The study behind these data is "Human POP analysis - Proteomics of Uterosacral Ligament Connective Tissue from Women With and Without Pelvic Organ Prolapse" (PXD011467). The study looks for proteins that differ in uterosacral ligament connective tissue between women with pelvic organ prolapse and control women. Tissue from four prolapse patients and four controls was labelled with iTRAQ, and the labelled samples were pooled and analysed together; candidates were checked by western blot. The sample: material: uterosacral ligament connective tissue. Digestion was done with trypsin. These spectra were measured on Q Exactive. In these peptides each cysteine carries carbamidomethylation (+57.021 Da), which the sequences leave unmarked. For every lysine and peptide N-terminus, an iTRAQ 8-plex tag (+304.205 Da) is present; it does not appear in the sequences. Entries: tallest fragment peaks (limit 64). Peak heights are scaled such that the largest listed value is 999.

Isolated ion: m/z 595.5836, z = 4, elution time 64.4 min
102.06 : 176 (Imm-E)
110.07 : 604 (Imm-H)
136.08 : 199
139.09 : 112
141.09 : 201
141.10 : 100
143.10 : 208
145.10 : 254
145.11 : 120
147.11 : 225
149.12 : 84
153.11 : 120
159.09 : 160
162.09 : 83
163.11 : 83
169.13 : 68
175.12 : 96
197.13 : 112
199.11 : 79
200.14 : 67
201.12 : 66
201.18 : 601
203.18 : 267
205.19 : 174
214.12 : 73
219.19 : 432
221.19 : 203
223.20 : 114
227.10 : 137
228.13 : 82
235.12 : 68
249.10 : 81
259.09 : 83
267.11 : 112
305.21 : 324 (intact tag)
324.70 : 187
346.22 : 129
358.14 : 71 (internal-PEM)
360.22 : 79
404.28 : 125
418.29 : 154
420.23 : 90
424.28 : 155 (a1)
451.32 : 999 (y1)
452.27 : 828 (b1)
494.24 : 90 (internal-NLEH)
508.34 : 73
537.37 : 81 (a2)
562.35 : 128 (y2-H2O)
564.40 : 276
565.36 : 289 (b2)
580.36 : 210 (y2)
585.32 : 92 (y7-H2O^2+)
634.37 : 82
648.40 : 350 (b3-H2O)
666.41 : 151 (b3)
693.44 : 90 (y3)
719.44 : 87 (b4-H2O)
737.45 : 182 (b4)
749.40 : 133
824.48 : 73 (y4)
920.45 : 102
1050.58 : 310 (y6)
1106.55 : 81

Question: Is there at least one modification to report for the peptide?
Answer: No, none.

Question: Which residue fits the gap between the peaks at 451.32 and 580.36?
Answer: With a residue mass of 129.04, glutamate (E) matches the gap of 129.04.

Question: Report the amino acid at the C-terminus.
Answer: Residue: lysine (K).

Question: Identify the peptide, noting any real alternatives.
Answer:
1. FLTAVNLEHPEMLEK | confident

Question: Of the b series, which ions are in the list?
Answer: b1, b2, b3 and b4.

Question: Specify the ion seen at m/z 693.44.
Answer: Peak at m/z 693.44, assigned y3: the last 3 residues (LEK), charge 1+.

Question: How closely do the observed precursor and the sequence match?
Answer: With a calculated m/z of 595.5855, the error comes to -3.2 ppm.

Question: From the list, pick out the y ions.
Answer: y1, y2, y3, y4 and y6.